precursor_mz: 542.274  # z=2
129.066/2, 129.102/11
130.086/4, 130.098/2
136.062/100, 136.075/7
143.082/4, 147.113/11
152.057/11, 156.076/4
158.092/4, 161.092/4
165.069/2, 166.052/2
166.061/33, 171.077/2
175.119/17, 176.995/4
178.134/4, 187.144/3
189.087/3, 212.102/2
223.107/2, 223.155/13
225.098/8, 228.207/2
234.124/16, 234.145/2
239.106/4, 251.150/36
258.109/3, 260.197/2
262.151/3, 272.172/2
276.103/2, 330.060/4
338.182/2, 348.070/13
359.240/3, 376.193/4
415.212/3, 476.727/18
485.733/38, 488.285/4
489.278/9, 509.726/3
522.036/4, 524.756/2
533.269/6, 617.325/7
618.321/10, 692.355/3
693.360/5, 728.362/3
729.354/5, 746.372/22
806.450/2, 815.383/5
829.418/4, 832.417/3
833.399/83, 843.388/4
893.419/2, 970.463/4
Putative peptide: IHSQ(deam)EEALR
Confidence: near certain
Molecular formula: C45H74N14O17 | Backbone bonds with an ion: 7 of 8 | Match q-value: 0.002 | Species: Homo sapiens
Labelled peaks: 158.092: y1-NH3 | 175.119: y1 | 223.155: a2 | 225.098: int(HS) | 251.150: b2 | 338.182: b3 | 359.240: y3 | 476.727: y8-H2O²⁺ | 485.733: y8²⁺ | 488.285: y4 | 533.269: precursor-H2O²⁺ | 617.325: y5 | 728.362: y6-H2O | 746.372: y6 | 815.383: y7-H2O | 833.399: y7 | 970.463: y8

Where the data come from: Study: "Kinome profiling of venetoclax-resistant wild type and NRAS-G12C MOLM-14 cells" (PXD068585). organism=Homo sapiens. Conditions of this sample: strain: MOLM-14; material: cells; genotype: NRAS G12C; extract: multiplexed kinase inhibitor bead enrichment. Enzyme used for proteolysis: trypsin. MS2 spectra: HCD, acquired on Q Exactive HF.